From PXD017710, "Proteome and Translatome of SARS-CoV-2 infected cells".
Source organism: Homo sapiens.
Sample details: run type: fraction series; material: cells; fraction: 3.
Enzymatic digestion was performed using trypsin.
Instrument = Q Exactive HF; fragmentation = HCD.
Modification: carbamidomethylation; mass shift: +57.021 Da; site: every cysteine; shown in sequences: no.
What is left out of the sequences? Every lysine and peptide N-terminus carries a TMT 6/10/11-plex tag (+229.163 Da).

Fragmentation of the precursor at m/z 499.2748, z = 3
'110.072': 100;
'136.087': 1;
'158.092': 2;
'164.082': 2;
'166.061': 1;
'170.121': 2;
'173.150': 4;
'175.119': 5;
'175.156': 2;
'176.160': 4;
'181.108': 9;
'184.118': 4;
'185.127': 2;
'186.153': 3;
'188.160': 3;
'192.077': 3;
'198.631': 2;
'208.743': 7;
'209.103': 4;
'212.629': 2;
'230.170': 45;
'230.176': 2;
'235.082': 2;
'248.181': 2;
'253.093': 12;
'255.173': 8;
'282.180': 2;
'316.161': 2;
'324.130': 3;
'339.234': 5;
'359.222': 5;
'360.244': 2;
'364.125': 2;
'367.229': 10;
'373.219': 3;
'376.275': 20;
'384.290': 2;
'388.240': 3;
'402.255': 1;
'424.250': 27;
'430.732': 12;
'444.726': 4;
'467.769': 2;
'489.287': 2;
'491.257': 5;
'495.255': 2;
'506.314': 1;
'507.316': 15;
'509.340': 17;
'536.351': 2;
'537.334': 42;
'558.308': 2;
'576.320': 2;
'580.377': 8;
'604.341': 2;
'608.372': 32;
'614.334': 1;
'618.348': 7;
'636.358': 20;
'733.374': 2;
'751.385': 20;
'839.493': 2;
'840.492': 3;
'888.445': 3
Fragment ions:
  376.275 y1 +K
  507.316 y2 +M
  636.358 y3 +E
  751.385 y4 +D
  888.445 y5 +H
  444.726 y5²⁺
  367.229 b1 +H
  184.118 b1²⁺
  424.250 b2 +G
  212.629 b2²⁺
  537.334 b3 +L
  608.372 b4 +A
  373.219 b5²⁺ +H
  430.732 b6²⁺ +D
  495.255 b7²⁺ +E
  618.348 y3-H2O
  733.374 y4-H2O
  339.234 a1
  509.340 a3
  580.377 a4
  181.108 int AH-CO
  185.127 int LA
  209.103 int AH
  253.093 int HD
  324.130 int AHD
  110.072 imm(H)
  230.170 intact tag
Putative IDs: {"HGLAHDEMK": "very strong, 99%"}
Chemical formula: C59[13C]8H108N16[15N]2O18S
Precursor error: +0.5 ppm
Bond coverage: 8 of 8
Source protein: Thyroid hormone receptor-associated protein 3 (THRAP3, Q9Y2W1)
Position in protein: 689-697
Taxon: Homo sapiens
Neutral mass: 1494.803 Da